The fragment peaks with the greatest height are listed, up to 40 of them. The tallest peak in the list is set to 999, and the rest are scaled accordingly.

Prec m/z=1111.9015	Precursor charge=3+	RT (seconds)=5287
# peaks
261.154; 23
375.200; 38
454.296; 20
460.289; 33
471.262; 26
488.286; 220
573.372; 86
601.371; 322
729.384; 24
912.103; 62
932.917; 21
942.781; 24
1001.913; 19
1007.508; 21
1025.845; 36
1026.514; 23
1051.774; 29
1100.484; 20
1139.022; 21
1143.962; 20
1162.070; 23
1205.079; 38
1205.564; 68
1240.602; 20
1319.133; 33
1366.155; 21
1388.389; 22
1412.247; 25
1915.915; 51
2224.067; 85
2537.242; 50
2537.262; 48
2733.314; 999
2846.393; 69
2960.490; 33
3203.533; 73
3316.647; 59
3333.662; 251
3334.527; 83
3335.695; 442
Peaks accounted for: b(3) = 375.200 | a(4) = 460.289 | b(4)-NH3 = 471.262 | b(4) = 488.286 | a(5) = 573.372 | b(5) = 601.371 | y(21)²⁺ = 1205.079 | y(16) = 1915.915 | y(22) = 2537.242 | y(24) = 2733.314 | y(25) = 2846.393 | y(28)-NH3 = 3203.533 | precursor = 3333.662
Call: IFNLLPVQSVSGYPYNAVDTPEC[Carbamidomethyl]LEVRPR - toss-up
Observed mass: 3332.683 Da

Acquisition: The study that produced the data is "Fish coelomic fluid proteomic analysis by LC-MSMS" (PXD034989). Proteolysis was carried out with trypsin. Tandem mass spectra were obtained on timsTOF Pro.